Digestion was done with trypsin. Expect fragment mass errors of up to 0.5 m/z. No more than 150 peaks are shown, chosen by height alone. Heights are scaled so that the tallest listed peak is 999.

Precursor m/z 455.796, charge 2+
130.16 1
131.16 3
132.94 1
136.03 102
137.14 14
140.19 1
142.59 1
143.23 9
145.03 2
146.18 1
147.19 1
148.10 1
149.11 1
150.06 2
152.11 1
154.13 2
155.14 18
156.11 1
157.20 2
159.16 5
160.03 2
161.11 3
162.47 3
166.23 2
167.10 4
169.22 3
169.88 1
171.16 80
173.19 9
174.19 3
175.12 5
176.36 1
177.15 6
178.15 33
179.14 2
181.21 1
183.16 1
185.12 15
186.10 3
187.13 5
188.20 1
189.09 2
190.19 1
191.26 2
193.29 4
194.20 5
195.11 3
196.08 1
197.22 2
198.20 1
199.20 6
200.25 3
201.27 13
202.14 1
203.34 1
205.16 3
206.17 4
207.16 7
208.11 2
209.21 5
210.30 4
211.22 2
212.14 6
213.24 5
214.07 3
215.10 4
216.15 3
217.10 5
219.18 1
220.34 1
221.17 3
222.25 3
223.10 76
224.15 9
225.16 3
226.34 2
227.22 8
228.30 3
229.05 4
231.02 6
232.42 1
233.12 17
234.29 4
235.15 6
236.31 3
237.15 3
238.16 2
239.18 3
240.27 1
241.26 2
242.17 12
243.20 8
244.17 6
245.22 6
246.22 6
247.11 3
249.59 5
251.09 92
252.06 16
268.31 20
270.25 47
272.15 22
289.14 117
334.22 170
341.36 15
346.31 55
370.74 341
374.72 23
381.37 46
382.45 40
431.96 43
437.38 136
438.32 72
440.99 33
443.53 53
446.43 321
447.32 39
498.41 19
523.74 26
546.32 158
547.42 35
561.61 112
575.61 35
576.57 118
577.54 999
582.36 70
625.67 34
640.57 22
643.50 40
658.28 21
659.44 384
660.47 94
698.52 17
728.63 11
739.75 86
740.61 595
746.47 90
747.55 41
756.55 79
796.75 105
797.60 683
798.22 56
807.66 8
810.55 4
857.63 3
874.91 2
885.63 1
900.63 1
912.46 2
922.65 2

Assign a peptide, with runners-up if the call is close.
IGYPVIIK[Label:13C(6)15N(2)] - 0.99

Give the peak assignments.
y3 381.37; y5 577.54; y5(2+) 289.14; y6 740.61; y6(2+) 370.74; y7 797.60; b2 171.16; b3 334.22; b6 643.50; b7 756.55; parent-18(2+) 446.43; Y immonium 136.03

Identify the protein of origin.
Biotin carboxylase (TMSFP482_14500, A0A5S9I4R7), residues 150 to 157 (other genes whose proteins hold it: 5).

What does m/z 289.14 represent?
The m/z 289.14 peak is y5(2+), meaning the last 5 residues (PVIIK), charge 2+.

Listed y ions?
y3, y5, y6 and y7.